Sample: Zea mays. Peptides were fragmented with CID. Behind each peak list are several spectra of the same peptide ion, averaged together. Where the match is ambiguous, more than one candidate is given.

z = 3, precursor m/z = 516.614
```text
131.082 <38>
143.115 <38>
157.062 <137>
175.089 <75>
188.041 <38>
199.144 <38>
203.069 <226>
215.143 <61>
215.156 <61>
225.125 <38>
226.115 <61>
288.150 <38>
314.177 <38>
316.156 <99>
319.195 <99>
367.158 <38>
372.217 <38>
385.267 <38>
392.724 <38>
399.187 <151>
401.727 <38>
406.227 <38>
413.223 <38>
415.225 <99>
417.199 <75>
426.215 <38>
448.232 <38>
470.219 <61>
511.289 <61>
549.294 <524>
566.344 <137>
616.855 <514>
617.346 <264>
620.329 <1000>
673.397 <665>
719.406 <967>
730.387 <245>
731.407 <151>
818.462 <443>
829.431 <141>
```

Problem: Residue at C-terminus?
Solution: Lysine [K].

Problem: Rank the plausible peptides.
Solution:
  SDLTANKVVATETAK (99%)

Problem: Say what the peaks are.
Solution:
- 199.144: internal VV
- 203.069: b2
- 215.143: internal LT
- 288.150: a3
- 316.156: b3
- 319.195: y3
- 399.187: b4-H2O
- 406.227: b8-H2O(2+)
- 415.225: b8(2+)
- 417.199: b4
- 448.232: y4
- 470.219: b5-H2O
- 549.294: y5
- 566.344: y11(2+)
- 616.855: y12(2+)
- 617.346: y12(2+) M+1
- 620.329: y6
- 673.397: y13(2+)
- 719.406: y7
- 730.387: b7
- 818.462: y8
- 829.431: b8

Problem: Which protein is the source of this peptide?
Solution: GTP-binding protein YPTM2 (YPTM2, Q05737), residues 123 to 137.

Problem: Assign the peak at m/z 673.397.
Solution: At m/z 673.397: y13(2+), corresponding to the last 13 residues (LTANKVVATETAK), charge 2+.